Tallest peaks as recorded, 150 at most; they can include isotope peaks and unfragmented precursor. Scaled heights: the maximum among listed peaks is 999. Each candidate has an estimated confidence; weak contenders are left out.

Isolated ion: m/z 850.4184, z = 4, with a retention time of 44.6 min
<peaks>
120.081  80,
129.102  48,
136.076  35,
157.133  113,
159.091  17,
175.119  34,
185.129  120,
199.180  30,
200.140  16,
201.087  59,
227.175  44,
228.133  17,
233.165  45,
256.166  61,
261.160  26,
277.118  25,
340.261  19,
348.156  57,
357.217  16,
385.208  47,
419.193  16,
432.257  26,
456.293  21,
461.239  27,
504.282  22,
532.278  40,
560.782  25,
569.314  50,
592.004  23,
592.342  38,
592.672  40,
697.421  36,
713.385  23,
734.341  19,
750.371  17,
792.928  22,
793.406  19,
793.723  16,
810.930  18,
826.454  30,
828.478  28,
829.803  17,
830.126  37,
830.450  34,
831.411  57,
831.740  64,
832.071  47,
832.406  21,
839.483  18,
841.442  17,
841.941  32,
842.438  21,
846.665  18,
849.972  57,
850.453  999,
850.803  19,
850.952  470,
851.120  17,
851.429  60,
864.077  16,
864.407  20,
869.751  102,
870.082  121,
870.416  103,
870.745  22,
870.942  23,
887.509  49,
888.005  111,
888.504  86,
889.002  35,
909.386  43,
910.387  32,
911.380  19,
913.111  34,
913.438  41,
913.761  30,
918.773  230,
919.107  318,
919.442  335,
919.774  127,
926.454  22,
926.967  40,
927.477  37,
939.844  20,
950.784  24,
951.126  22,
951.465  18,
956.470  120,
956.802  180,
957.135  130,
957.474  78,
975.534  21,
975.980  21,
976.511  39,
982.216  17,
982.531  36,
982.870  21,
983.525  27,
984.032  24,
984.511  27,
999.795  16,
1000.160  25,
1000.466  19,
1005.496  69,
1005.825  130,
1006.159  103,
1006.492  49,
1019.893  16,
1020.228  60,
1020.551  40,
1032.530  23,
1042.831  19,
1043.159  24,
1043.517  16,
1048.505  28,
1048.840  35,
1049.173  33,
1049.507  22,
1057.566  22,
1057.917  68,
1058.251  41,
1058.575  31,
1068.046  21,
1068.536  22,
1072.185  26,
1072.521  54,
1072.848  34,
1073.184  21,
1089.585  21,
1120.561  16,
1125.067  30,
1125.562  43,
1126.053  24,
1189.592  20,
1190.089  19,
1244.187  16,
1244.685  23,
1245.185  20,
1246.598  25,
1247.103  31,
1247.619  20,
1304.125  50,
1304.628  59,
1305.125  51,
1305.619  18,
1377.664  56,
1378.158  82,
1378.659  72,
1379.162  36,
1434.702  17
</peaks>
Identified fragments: 175.119 is y1 +R, 432.257 is y4 +SVA, 569.314 is y5 +H, 697.421 is y6 +K, 826.454 is y7 +E, 1120.561 is y9 +YM, 560.782 is y9^2+, 734.341 is y12^2+ +MSE, 926.454 is y15^2+ +RID, 975.980 is y16^2+ +V, 1032.530 is y17^2+ +I, 1068.046 is y18^2+ +A, 1125.067 is y19^2+ +N, 750.371 is y19^3+, 1189.592 is y20^2+ +E, 793.406 is y20^3+, 1246.598 is y21^2+ +N, 831.411 is y21^3+, 1304.125 is y22^2+ +D, 869.751 is y22^3+, 1377.664 is y23^2+ +F, 918.773 is y23^3+, 956.470 is y24^3+ +L, 1005.496 is y25^3+ +F, 1048.505 is y26^3+ +E, 1072.185 is y27^3+ +A, 185.129 is b2 +AL, 256.166 is b3 +A, 385.208 is b4 +E, 532.278 is b5 +F, 157.133 is a2, 357.217 is a4, 504.282 is a5, 201.087 is int AE, 233.165 is int FL-CO, 261.160 is int FL, 277.118 is int EF, 348.156 is int AEF, 461.239 is int LAEF, 120.081 is imm(F), 136.076 is imm(Y), 831.740 is y21^3+ M+1, 832.071 is y21^3+ M+2, 832.406 is y21^3+ M+3, 870.082 is y22^3+ M+1, 870.416 is y22^3+ M+2, 870.745 is y22^3+ M+3, 919.107 is y23^3+ M+1, 919.442 is y23^3+ M+2, 919.774 is y23^3+ M+3, 956.802 is y24^3+ M+1, 957.135 is y24^3+ M+2, 957.474 is y24^3+ M+3, 1005.825 is y25^3+ M+1, 1006.159 is y25^3+ M+2, 1006.492 is y25^3+ M+3, 1048.840 is y26^3+ M+1, 1049.173 is y26^3+ M+2, 1049.507 is y26^3+ M+3, 1072.521 is y27^3+ M+1, 1072.848 is y27^3+ M+2, 1073.184 is y27^3+ M+3, 1125.562 is y19^2+ M+1, 1190.089 is y20^2+ M+1, 1247.103 is y21^2+ M+1, 1304.628 is y22^2+ M+1, 1305.125 is y22^2+ M+2, 1305.619 is y22^2+ M+3, 1378.158 is y23^2+ M+1, 1378.659 is y23^2+ M+2, 1379.162 is y23^2+ M+3
ID: ALAEFLFDNENAIVRIDMSEYMEKHSVAR
Certainty: 0.99
Modifications: none
Theoretical neutral mass: 3397.6435 Da
Precursor mass error: +0.3 ppm
Backbone bonds with an ion: 20 of 28
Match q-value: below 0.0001
Source protein: Chaperone protein ClpB (clpB, B2UQD4)
Residues: 620-648
Taxon: Akkermansia muciniphila
Neutral mass: 3397.644 Da

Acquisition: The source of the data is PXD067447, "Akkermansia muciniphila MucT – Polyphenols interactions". The origin of the sample is Akkermansia muciniphila ATCC BAA-835. Experimental condition: strain: MucT (ATCC BAA-835); material: cells; medium: basal medium; treatment: vehicle control; time: 12 h. For digestion, trypsin was used. Setup: Orbitrap Exploris 480, HCD.